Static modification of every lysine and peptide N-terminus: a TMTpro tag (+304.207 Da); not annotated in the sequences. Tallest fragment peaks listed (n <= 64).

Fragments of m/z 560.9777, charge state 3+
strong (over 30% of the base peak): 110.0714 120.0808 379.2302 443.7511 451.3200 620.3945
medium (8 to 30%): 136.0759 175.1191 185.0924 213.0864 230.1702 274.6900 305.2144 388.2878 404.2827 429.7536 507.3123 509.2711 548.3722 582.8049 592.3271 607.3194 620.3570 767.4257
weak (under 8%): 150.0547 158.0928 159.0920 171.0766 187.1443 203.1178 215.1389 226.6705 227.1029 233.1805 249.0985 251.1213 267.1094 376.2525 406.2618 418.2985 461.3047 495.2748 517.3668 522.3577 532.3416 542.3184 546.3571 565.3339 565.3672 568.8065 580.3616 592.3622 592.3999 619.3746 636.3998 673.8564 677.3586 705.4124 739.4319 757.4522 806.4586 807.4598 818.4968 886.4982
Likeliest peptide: VSEFFMNAK (0.99)
Modified residues: only the fixed ones
Calculated monoisotopic mass: 1679.9202 Da
Precursor mass error: -5.3 ppm
Explained intensity: 33%
Source protein: Inhibitor of growth protein 3 (ING3, Q9NXR8)
Protein positions: 43-51
Organism: Homo sapiens
What each peak is:
120.0808 → imm F
305.2144 → cleaved tag
404.2827 → b1
451.3200 → y1
522.3577 → y2
592.3622 → a3
619.3746 → y3-NH3
620.3570 → b3
636.3998 → y3
739.4319 → a4
767.4257 → b4

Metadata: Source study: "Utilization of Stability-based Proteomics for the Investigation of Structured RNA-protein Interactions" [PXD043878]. Organism: Homo sapiens. Sample details: strain: LNCaP; material: nuclear lysate. The digest was prepared with trypsin. How were the spectra acquired? On Orbitrap Exploris 480, using HCD.